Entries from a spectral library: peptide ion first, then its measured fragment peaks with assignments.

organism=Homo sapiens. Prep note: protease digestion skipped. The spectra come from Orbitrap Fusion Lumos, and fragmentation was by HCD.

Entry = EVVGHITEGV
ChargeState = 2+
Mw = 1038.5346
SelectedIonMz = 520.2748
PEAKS
(110.072; 70) = immonium H; (118.086; 540) = y1; (129.102; 473); (157.097; 94) = y2-H2O; (175.108; 873) = y2;
(183.113; 395); (187.071; 45) = internal EG; (195.088; 96) = internal GH; (201.124; 999) = a2; (205.118; 119);
(211.108; 156) = b2-H2O; (229.118; 273) = b2; (231.098; 82) = internal TE; (240.134; 75); (251.150; 53) = internal HI;
(282.182; 52); (286.140; 154) = y3-H2O; (294.156; 229) = internal VGH; (300.062; 42); (304.151; 44) = y3;
(308.172; 175) = internal GHI; (310.178; 77) = b3-H2O; (369.182; 44); (379.245; 78); (391.209; 93);
(407.240; 258) = internal VGHI; (409.220; 106) = internal GHIT; (444.264; 68); (476.262; 190); (490.278; 88);
(494.273; 74) = a5; (504.257; 622) = b5-H2O; (508.288; 117); (522.267; 172) = b5; (538.263; 165);
(589.346; 152); (595.283; 109); (607.357; 67) = a6; (617.341; 472) = b6-H2O; (619.319; 96);
(635.352; 179) = b6; (637.331; 253) = y6-H2O; (655.341; 78) = y6; (666.318; 113); (674.357; 47);
(676.342; 71); (694.352; 273) = y7-H2O; (700.379; 377); (712.363; 266) = y7; (718.389; 423) = b7-H2O;
(736.400; 140) = b7; (737.353; 212); (793.421; 155) = y8-H2O; (803.404; 53); (811.432; 541) = y8;
(819.439; 61); (829.421; 268); (836.428; 74); (837.446; 43) = a8; (847.432; 490) = b8-H2O;
(865.442; 163) = b8; (886.442; 120); (904.453; 617) = b9-H2O; (922.464; 244) = b9
Chance of being right: 99%

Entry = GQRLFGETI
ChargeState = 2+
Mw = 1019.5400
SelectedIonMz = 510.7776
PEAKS
(118.086; 19); (120.081; 80) = immonium F; (129.102; 34); (132.102; 260) = y1; (136.076; 26);
(159.076; 24) = internal GE-CO; (169.061; 20) = b2-NH3; (169.134; 22); (183.113; 20); (186.087; 31) = b2;
(187.071; 59) = internal GE; (187.108; 45); (187.144; 108); (201.124; 51); (205.097; 22) = internal FG;
(213.087; 22); (214.634; 20); (215.139; 95) = y2-H2O; (229.118; 19); (233.150; 457) = y2;
(233.164; 24); (270.109; 29) = internal GET-H2O; (288.119; 46) = internal GET; (326.171; 32); (334.140; 25) = internal FGE;
(342.188; 106) = b3; (357.698; 18); (380.709; 56); (394.705; 18) = b7²⁺; (401.203; 57) = y4-H2O;
(413.716; 18); (422.228; 49); (422.724; 30); (427.277; 35) = a4; (428.261; 92);
(431.233; 53); (436.225; 47) = b8-H2O²⁺; (445.230; 46) = b8²⁺; (455.272; 111) = b4; (478.771; 50);
(492.767; 25); (493.264; 26); (501.772; 88) = prec-H2O²⁺; (548.272; 18) = y5-H2O; (574.347; 94) = a5;
(602.341; 270) = b5; (629.302; 21); (631.367; 30) = a6; (658.366; 21); (659.363; 199) = b6;
(680.398; 39); (742.391; 27); (760.411; 254) = a7; (771.380; 25) = b7-NH3; (788.406; 999) = b7;
(793.482; 25); (805.427; 21); (807.432; 18); (817.450; 25) = y7-H2O; (835.469; 61) = y7;
(845.425; 104); (861.458; 171) = a8; (871.443; 191) = b8-H2O; (889.453; 422) = b8
Chance of being right: 99%

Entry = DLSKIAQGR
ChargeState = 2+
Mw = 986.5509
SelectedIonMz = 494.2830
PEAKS
(110.071; 35); (120.081; 24); (129.102; 412); (136.076; 32); (155.082; 24);
(157.134; 37); (159.076; 44); (175.087; 59); (175.119; 54) = y1; (185.129; 44);
(187.072; 35); (198.124; 54) = internal SK-H2O; (199.108; 19); (201.123; 577) = a2; (215.114; 19) = y2-NH3;
(216.134; 367) = internal SK; (229.118; 211) = b2; (232.140; 57) = y2; (277.656; 30); (311.208; 22) = internal LSK-H2O;
(316.151; 49) = b3; (328.198; 21) = y6-NH3²⁺; (329.218; 43) = internal LSK; (336.257; 23); (336.711; 198) = y6²⁺;
(344.201; 20); (359.682; 53); (360.199; 90) = y3; (369.688; 20); (371.222; 45) = y7-H2O²⁺;
(379.737; 19); (380.227; 432) = y7²⁺; (400.742; 43); (403.196; 19); (414.209; 23) = y4-NH3;
(426.235; 24) = b4-H2O; (431.236; 714) = y4; (436.278; 36); (436.770; 135) = y8²⁺; (438.745; 22);
(441.762; 36); (444.245; 36) = b4; (450.278; 20); (475.829; 27); (485.277; 145) = prec-H2O²⁺;
(485.771; 139) = prec-NH3²⁺; (539.321; 50) = b5-H2O; (544.320; 999) = y5; (554.304; 118); (557.330; 110) = b5;
(572.350; 23); (588.347; 22); (621.304; 25); (654.359; 22); (672.415; 310) = y6;
(702.391; 84); (718.357; 59); (741.436; 41) = y7-H2O; (742.425; 50) = y7-NH3; (758.460; 22);
(759.448; 599) = y7; (801.455; 20); (805.386; 79); (876.428; 31)
Chance of being right: 99%